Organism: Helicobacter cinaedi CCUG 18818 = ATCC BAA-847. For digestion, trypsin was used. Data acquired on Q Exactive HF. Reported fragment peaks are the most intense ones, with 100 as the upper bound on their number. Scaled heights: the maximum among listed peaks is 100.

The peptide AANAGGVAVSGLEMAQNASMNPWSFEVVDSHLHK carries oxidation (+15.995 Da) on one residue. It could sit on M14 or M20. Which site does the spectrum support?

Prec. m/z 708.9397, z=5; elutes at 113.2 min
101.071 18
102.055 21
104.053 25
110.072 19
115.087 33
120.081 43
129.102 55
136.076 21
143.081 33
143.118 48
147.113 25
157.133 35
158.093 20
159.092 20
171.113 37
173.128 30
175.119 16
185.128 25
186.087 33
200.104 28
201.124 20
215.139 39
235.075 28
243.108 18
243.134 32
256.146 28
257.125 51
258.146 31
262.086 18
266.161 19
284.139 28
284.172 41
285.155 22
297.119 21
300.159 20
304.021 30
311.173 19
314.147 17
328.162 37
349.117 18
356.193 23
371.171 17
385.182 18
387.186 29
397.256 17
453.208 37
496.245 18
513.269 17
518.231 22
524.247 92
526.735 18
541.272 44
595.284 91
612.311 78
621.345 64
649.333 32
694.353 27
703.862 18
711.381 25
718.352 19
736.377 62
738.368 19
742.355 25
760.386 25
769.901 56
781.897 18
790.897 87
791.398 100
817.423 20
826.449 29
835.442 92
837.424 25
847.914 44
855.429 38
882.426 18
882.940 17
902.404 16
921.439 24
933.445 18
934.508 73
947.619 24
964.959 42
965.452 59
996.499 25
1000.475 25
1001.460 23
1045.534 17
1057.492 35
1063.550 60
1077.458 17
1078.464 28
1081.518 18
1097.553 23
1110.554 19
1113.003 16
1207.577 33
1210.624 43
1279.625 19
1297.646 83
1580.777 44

Modification site M20, peptide AANAGGVAVSGLEMAQNASM[+15.9949]NPWSFEVVDSHLHK. When tested against y16^2 at 964.959, y17^2 at 1000.475 and y18^2 at 1057.492, the placement at M20 holds and the placement at M14 does not.

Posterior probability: 99%
Interpreted peaks:
791.40: y13^2+i
524.25: b7-17
835.44: y7
595.28: b8-17
790.90: y13^2
1297.65: y11
612.31: b8
934.51: y8
621.35: y5
736.38: y6
1063.55: y9
129.10: y1-18
257.13: b3
143.12: VA-28 internal
541.27: b7
847.91: y14^2
1580.78: y13
1210.62: y10
120.08: F immonium
964.96: y16^2
284.17: y2
215.14: LE-28 internal
855.43: b11
171.11: VA internal
328.16: b4
453.21: DSHL internal
1057.49: y18^2
143.08: b2
115.09: a2
186.09: AN internal
243.13: LE internal
649.33: y11^2
258.15: AVS internal
387.19: SGLE internal
256.15: PW-28 internal
284.14: PW internal
235.08: SM[+15.9949] internal
200.10: AQ internal
694.35: b9-17
147.11: y1
104.05: M immonium
837.42: b11-18
711.38: b9
1000.48: y17^2
921.44: y15^2
1097.55: b13
285.16: AGGV internal
102.06: E immonium
158.09: AN-28 internal
159.09: W immonium
817.42: y7-18
311.17: y5^2
266.16: y2-18
718.35: y6-18
1279.63: y11-18
110.07: H immonium
243.11: QN internal
385.18: b5
262.09: M[+15.9949]N internal
781.90: y13-18^2
349.12: SM[+15.9949]N internal
101.07: Q immonium
371.17: PWS internal
314.15: AQN internal
1045.53: y9-18
397.26: y3
1113.00: y19-17^2